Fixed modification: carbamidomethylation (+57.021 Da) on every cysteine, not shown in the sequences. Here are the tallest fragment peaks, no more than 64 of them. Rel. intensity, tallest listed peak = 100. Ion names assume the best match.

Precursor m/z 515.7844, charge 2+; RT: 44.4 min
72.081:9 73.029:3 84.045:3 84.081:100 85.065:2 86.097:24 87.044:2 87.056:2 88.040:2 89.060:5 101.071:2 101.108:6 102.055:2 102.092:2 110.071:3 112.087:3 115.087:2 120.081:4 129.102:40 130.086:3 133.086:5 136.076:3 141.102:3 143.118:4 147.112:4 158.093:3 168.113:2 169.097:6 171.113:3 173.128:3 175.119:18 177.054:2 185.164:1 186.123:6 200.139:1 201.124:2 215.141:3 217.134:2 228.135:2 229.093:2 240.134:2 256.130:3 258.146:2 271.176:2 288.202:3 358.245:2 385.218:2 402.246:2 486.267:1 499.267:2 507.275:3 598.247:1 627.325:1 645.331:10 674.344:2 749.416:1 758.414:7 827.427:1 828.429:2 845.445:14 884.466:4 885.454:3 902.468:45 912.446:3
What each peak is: 175.119 y1, 288.202 y2, 402.246 y3, 645.331 y5, 758.414 y6, 845.445 y7, 902.468 y8, 186.123 b2, 258.146 b5++, 158.093 y1-NH3, 271.176 y2-NH3, 385.218 y3-NH3, 499.267 y4-NH3, 627.325 y5-H2O, 168.113 b2-H2O, 169.097 b2-NH3, 256.130 b3-NH3, 101.108 a1, 507.275 precursor-NH3++, 173.128 SL-CO internal, 200.139 NI-CO internal, 201.124 SL internal, 228.135 NI internal, 229.093 NN internal, 84.045 immonium E-H2O, 84.081 immonium K-NH3, 86.097 immonium L/I, 87.056 immonium N, 102.055 immonium E, 112.087 immonium R-NH3
Call: KGSLENNIR
Match confidence: 99%
Calculated mass: 1029.5567 Da | Intensity explained: 68% | From protein: Large ribosomal subunit protein uL16 (RPL10, P41805) | Location: 203-211 | Protein's organism: Saccharomyces cerevisiae | Measured neutral mass: 1029.554 Da | Residues whose order the peaks leave open: none

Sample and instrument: Organism: Saccharomyces cerevisiae. Sample details: strain: BY4741; material: anti-HA immunoprecipitate of cell lysate; genotype: rub1 deletion expressing HA-tagged yeast Rub1; treatment: anti-HA immunoprecipitation; medium: YPD; extract: in-gel tryptic digest. Proteins were proteolysed with trypsin. MS instrument: Q Exactive HF | fragmentation: HCD.